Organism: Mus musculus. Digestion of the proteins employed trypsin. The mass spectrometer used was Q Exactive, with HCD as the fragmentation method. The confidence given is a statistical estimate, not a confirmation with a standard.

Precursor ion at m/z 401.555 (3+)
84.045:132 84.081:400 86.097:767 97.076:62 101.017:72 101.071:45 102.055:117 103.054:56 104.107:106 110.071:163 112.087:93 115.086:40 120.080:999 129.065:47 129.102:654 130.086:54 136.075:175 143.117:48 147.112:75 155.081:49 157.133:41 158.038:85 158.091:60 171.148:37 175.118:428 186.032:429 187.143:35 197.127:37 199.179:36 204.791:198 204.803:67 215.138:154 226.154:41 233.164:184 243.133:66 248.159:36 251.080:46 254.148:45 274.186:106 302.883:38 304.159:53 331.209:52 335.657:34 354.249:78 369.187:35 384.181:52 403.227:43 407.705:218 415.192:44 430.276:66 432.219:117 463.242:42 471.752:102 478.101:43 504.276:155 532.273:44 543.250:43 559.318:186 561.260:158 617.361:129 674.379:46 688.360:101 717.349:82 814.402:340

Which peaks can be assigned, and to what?
m/z 175.118: y1 +R
m/z 304.159: y2 +E
m/z 432.219: y3 +Q
m/z 561.260: y4 +E
m/z 717.349: y6 +GV
m/z 814.402: y7 +P
m/z 407.705: y7²⁺
m/z 471.752: y8²⁺ +K
m/z 158.091: y1-NH3
m/z 415.192: y3-NH3
m/z 543.250: y4-H2O
m/z 463.242: y8-NH3²⁺
m/z 233.164: a2
m/z 155.081: internal PG
m/z 226.154: internal KP
m/z 254.148: internal PGV
m/z 84.045: immonium E-H2O
m/z 84.081: immonium K-NH3
m/z 86.097: immonium L/I
m/z 101.071: immonium Q
m/z 102.055: immonium E
m/z 112.087: immonium R-NH3
m/z 120.080: immonium F

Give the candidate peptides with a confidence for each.
FIKPGVEQER
Match probability: 99%

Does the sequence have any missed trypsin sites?
Zero.

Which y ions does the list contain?
y1, y2, y3, y4, y6, y7 and y8.

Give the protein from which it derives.
Transcription elongation factor, mitochondrial (Tefm, Q5SSK3), residues 156 to 165.